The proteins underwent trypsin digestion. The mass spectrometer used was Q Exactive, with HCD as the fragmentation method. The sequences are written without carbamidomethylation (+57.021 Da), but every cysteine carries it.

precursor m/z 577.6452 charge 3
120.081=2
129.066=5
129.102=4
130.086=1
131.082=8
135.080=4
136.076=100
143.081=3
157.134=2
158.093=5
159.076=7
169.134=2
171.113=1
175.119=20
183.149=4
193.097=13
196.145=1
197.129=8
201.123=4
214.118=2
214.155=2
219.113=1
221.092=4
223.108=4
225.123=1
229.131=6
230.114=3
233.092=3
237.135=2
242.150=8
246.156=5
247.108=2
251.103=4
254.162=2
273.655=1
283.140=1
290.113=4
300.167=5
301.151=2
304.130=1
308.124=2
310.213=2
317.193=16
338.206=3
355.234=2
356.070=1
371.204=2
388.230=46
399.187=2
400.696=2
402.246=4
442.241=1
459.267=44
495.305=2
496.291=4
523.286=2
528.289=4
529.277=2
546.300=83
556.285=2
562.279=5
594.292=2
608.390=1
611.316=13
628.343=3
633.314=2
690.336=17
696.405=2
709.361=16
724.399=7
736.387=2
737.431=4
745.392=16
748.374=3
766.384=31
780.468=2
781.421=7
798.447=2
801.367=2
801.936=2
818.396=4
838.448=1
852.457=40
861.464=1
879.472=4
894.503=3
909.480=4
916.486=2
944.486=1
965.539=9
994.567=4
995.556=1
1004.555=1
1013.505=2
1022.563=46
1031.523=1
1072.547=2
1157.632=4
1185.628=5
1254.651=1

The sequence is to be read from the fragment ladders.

The precursor appears at m/z 577.6452 with charge 3+; its neutral mass is 1729.914 Da.

y ladder, read from the C-terminal end, beginning with water plus a proton (19.018):
y1 175.119: +156.101 = R
y2 246.156: +71.037 = A
y3 317.193: +71.037 = A
y4 388.230: +71.037 = A
y5 459.267: +71.037 = A
y6 546.300: +87.033 = S
y7 709.361: +163.061 = Y
y8 766.384: +57.023 = G
y9 879.472: +113.088 = L/I
From the final y ion to the full peptide (MH+): 851.45 = an unassigned stretch

b series | from N-terminus | start H+ (1.007):
b? 129.066: +128.059 = a gap (could be Q, or A + G, in either order)
b? 242.150: +113.084 = L/I
b? 495.305: +253.155 = a gap (could be P + R, in either order)
b? 608.390: +113.085 = L/I
b? 737.431: +129.041 = E
b? 852.457: +115.026 = D
b? 965.539: +113.082 = L/I
b? 1022.563: +57.024 = G
b? 1185.628: +163.065 = Y

So far the sequence reads <gap 128.059>L<gap 253.155>LEDLGYSAAAAR, with masses in place of the unread parts. L stands for leucine or isoleucine, which have the same mass.

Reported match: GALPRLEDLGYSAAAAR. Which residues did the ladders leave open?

128.059: GA, 128.059 by calculation
253.155: PR, 253.154 by calculation
Whole peptide: calculated 1729.911 Da, measured 1729.914.

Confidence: 99%
Ion assignments: {"Imm-Y": 136.08, "y6": 546.30, "y4": 388.23, "b10": 1022.56, "y5": 459.27, "b8": 852.46, "y8": 766.38, "y1": 175.12, "y3": 317.19, "y14²⁺": 745.39, "y7": 709.36, "int(GY-CO)": 193.10, "int(PRLED)": 611.32, "b9": 965.54, "b3": 242.15, "int(SA-CO)": 131.08, "int(SA)": 159.08, "int(PRLEDL)": 724.40, "y2-NH3": 229.13, "y2": 246.16, "y11²⁺": 562.28, "b11": 1185.63, "y1-NH3": 158.09, "b2": 129.07, "y3-NH3": 300.17, "int(YS-CO)": 223.11, "a11": 1157.63, "b7": 737.43, "int(GY)": 221.09, "int(YS)": 251.10, "a10": 994.57, "int(GYS-H2O)": 290.11, "y9": 879.47, "y6-H2O": 528.29, "int(PRLE)": 496.29, "y8-H2O": 748.37, "int(SAA)": 230.11, "int(AA)": 143.08, "int(YS-H2O)": 233.09, "int(PR)": 254.16, "int(AAA)": 214.12, "y4-NH3": 371.20, "int(GYS)": 308.12, "y14-H2O²⁺": 736.39, "int(SAAA)": 301.15, "y6-NH3": 529.28, "y15²⁺": 801.94, "b5": 495.31, "a3": 214.16, "b6": 608.39, "y5-NH3": 442.24, "int(LG)": 171.11, "b10-H2O": 1004.56, "y9-H2O": 861.46, "y6²⁺": 273.66, "b12-H2O": 1254.65}